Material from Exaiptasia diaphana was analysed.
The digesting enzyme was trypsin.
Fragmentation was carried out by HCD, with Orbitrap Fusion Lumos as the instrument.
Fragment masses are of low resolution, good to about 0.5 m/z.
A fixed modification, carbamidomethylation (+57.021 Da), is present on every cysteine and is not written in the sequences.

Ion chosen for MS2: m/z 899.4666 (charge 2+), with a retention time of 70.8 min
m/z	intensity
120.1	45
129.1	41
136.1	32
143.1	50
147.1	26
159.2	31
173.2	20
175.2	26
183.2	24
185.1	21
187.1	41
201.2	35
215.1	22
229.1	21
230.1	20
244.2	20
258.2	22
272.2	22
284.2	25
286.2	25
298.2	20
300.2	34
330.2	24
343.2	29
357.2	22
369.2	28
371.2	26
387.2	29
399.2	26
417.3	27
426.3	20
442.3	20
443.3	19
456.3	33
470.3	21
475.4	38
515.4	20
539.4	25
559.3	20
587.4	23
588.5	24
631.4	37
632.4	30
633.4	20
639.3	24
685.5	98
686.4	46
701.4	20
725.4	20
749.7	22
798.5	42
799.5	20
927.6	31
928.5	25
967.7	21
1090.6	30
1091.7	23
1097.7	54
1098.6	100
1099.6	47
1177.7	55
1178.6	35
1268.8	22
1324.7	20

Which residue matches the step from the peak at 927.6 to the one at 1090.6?
The gap is 163.0, which matches tyrosine (Y), residue mass 163.1.

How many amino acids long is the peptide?
Number of residues: 16.

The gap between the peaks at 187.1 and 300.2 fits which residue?
The separation is 113.1, consistent with leucine or isoleucine (L/I) at residue mass 113.1.

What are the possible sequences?
DALSSFSYELPISQLK
Match confidence: 99%

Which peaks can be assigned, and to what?
120.1 -> immonium F, 129.1 -> y1-H2O, 136.1 -> immonium Y, 147.1 -> y1, 159.2 -> a2, 187.1 -> b2, 272.2 -> a3, 300.2 -> b3, 369.2 -> b4-H2O, 371.2 -> y3-NH3, 387.2 -> b4, 456.3 -> b5-H2O, 475.4 -> y4, 588.5 -> y5, 685.5 -> y6, 686.4 -> y6 isotope, 798.5 -> y7, 799.5 -> y7 isotope, 927.6 -> y8, 1090.6 -> y9, 1091.7 -> y9 isotope, 1177.7 -> y10, 1178.6 -> y10 isotope, 1324.7 -> y11

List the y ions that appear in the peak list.
y1, y4, y5, y6, y7, y8, y9, y10 and y11.

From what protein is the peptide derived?
Armadillo repeat-containing protein 3 (A0A913XEU7), residues 724 to 739 (other genes whose proteins hold it: 1).

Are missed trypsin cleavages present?
Count: 0.